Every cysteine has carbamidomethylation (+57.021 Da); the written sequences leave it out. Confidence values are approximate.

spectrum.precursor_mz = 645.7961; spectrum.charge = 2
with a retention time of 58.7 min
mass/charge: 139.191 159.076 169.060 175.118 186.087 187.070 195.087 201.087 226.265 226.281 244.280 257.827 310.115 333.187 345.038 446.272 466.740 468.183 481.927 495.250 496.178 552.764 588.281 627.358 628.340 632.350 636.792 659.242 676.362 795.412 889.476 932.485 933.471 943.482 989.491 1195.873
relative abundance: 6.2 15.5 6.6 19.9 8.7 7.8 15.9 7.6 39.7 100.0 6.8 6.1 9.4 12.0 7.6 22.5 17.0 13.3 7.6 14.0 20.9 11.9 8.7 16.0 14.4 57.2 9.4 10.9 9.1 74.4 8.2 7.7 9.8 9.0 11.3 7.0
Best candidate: DADGHYWITGR
Chance of being right: 0.99
Modified residues: none; Formula: C57H79N17O18; Intensity explained: 57%; Order taken from the database: T9-G10
Ions assigned:
m/z 175.118: y1 +R
m/z 333.187: y3 +TG
m/z 446.272: y4 +I
m/z 632.350: y5 +W
m/z 795.412: y6 +Y
m/z 466.740: y7^2+ +H
m/z 989.491: y8 +G
m/z 495.250: y8^2+
m/z 552.764: y9^2+ +D
m/z 588.281: y10^2+ +A
m/z 187.070: b2 +DA
m/z 496.178: b5 +DGH
m/z 659.242: b6 +Y
m/z 169.060: b2-H2O
m/z 159.076: a2
m/z 468.183: a5
m/z 636.792: parent-H2O^2+
m/z 195.087: int(GH)
m/z 310.115: int(DGH)

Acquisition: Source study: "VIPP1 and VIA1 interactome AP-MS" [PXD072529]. Organisms in this study: Synechocystis sp. PCC 6803 and Chlamydomonas reinhardtii. Experimental condition: extract: co-immunoprecipitation eluate, in-gel trypsin digest. For digestion, trypsin was used. Fragmentation: HCD.